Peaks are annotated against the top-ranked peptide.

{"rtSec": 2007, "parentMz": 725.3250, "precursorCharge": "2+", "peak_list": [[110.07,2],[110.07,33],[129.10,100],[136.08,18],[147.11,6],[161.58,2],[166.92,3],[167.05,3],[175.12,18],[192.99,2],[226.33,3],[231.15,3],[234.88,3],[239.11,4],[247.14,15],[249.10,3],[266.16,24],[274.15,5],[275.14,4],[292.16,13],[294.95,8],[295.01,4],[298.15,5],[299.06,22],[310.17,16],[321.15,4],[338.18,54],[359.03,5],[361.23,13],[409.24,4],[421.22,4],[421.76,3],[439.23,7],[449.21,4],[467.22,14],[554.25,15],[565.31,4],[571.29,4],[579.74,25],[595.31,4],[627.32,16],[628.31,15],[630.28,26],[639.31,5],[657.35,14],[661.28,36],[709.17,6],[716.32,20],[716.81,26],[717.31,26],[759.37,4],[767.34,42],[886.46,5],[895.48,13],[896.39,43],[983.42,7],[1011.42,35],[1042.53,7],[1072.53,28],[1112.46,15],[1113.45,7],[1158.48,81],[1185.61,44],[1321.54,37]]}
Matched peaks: y1 +R (175.12), y2 +Y (338.18), y3 +E (467.22), y4 +Y (630.28), y5 +H (767.34), y6 +E (896.39), y7 +D (1011.42), y8 +F (1158.48), y8^2+ (579.74), y9 +Y (1321.54), y9^2+ (661.28), b2 +KY (292.16), b3 +F (439.23), b4 +D (554.25), b7 +EHY (983.42), b8 +E (1112.46), y2-17 (321.15), y3-18 (449.21), b2-18 (274.15), b2-17 (275.14), b3-18 (421.22), prec-18^2+ (716.32), prec-17^2+ (716.81), imm(H) (110.07), imm(Y) (136.08), prec-17^2+ M+1 (717.31)
Candidate peptides:
* KYFDEHYEYR (0.99)
PTMs: none
Matched intensity: 59%
Bond coverage: 9 of 9
From protein: Cyclin-dependent kinases regulatory subunit 2 (CKS2, P33552)
Protein positions: 11-20
Neutral mass: 1448.635 Da
Residues whose order the peaks leave open: none

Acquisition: The sample material stems from Homo sapiens. The data were collected using HCD fragmentation.